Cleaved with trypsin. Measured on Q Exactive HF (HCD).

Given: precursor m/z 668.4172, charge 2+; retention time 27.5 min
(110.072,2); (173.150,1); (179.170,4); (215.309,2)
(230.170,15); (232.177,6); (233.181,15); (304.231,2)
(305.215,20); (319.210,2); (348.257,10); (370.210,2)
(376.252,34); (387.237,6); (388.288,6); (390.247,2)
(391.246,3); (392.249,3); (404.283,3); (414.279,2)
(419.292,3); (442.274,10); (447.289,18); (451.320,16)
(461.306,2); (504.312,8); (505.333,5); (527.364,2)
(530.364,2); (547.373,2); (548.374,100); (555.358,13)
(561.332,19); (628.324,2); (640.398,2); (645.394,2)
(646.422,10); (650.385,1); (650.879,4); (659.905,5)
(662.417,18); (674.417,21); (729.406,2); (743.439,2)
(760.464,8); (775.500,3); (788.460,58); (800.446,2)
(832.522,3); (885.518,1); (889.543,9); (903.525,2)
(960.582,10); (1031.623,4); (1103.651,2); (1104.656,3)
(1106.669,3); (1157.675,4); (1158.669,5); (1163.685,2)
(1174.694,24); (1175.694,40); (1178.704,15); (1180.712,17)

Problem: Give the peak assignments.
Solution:
- 451.320: y1
- 548.374: y2
- 662.417: y3
- 775.500: y4
- 832.522: y5
- 889.543: y6
- 960.582: y7
- 376.252: b1
- 447.289: b2
- 504.312: b3
- 561.332: b4
- 674.417: b5
- 788.460: b6
- 885.518: b7
- 530.364: y2-H2O
- 645.394: y3-NH3
- 348.257: a1
- 419.292: a2
- 646.422: a5
- 760.464: a6
- 659.905: precursor-NH3(2+)
- 305.215: whole tag

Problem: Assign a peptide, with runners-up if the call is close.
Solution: (tmtpro)-AAGGLNPK(tmtpro)
How sure: 99%

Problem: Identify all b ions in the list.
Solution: b1, b2, b3, b4, b5, b6 and b7.